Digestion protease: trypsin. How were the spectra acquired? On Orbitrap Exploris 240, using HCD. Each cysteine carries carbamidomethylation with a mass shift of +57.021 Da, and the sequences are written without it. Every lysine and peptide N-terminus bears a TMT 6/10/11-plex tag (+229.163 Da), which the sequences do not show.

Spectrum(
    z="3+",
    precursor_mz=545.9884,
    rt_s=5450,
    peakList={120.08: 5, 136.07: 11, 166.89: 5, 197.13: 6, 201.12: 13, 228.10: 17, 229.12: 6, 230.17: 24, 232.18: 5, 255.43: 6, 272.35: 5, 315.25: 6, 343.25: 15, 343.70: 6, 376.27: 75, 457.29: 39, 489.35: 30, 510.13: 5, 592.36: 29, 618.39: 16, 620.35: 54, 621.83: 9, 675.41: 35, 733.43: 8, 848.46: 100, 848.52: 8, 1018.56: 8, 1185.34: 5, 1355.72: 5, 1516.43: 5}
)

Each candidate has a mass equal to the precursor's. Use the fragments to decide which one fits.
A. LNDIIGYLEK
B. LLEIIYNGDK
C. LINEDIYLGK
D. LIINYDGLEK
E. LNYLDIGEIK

Answer: E (LNYLDIGEIK). The counts of b and y ions that match are 5 for A, 2 for B, 2 for C, 5 for D and 10 for E.

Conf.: high
Fragment matches: 136.07 (immonium Y) | 201.12 (int LD-CO) | 229.12 (int LD) | 230.17 (intact tag) | 315.25 (a1) | 343.25 (b1) | 376.27 (y1) | 457.29 (b2) | 489.35 (y2) | 592.36 (a3) | 618.39 (y3) | 620.35 (b3) | 675.41 (y4) | 733.43 (b4) | 848.46 (b5) | 1018.56 (b7)